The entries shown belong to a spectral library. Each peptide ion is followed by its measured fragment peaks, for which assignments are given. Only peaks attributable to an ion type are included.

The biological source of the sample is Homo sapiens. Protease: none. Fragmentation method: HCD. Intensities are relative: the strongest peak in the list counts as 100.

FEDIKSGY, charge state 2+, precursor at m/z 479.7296
120.0810;100 [Imm-F]
136.0758;3 [Imm-Y]
182.0816;5 [y1]
198.1234;1 [int KS-H2O]
201.1237;5 [int DI-CO]
216.1348;2 [int KS]
229.1181;1 [int DI]
239.1024;2 [y2]
242.1870;6 [int IK]
245.0762;4 [int ED]
249.1237;46 [a2]
277.1186;12 [b2]
326.1344;1 [y3]
357.2148;3 [int DIK]
392.1461;6 [b3]
436.2188;2 [y4-H2O]
444.2445;7 [int DIKS]
454.2301;25 [y4]
486.2548;1 [int EDIK]
567.3157;11 [y5]
664.3285;1 [y6-H2O]
682.3415;24 [y6]
793.3740;6 [y7-H2O]
811.3817;11 [y7]
Certainty: 99%

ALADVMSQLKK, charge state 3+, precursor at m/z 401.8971
129.1022;26 [y1-H2O]
130.0860;8 [y1-NH3]
147.1129;13 [y1]
157.1337;100 [a2]
185.1284;32 [b2]
275.2072;17 [y2]
286.1395;20 [int ADV]
300.1563;5 [int LAD]
347.1376;14 [int MSQ]
367.7141;5 [y6²⁺]
388.2920;10 [y3]
417.2494;6 [y7²⁺]
460.2206;6 [int MSQL]
474.7660;5 [y8²⁺]
510.2769;6 [y9²⁺]
510.7819;7 [y9²⁺ isotope]
516.3475;7 [y4]
603.3829;43 [y5]
734.4210;61 [y6]
833.4921;14 [y7]
948.5208;11 [y8]
Certainty: 99%

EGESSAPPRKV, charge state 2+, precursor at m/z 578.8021
169.0620;7 [b2-H2O]
187.0722;8 [b2]
298.1039;21 [b3-H2O]
316.1115;7 [b3]
385.1376;10 [b4-H2O]
499.3409;11 [y4]
569.8019;28 [prec-H2O²⁺]
570.3047;34 [prec-H2O²⁺ isotope]
596.3880;100 [y5]
667.4279;23 [y6]
754.4558;33 [y7]
841.4921;33 [y8]
Certainty: 99%

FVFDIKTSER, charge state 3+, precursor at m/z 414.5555
120.0810;100 [Imm-F]
175.1190;12 [y1]
219.1496;34 [a2]
235.1084;5 [int FD-CO]
242.1859;4 [int IK]
247.1442;7 [b2]
263.1021;12 [int FD]
310.6709;6 [y5²⁺]
358.2122;4 [y6-H2O²⁺]
367.2141;4 [y6²⁺]
391.1928;8 [y3]
424.7296;5 [y7²⁺]
489.2553;3 [y8-H2O²⁺]
492.2412;41 [y4]
498.2639;13 [y8²⁺]
602.3225;3 [y5-H2O]
603.3156;3 [y5-NH3]
620.3363;32 [y5]
733.4211;12 [y6]
848.4456;14 [y7]
Certainty: 99%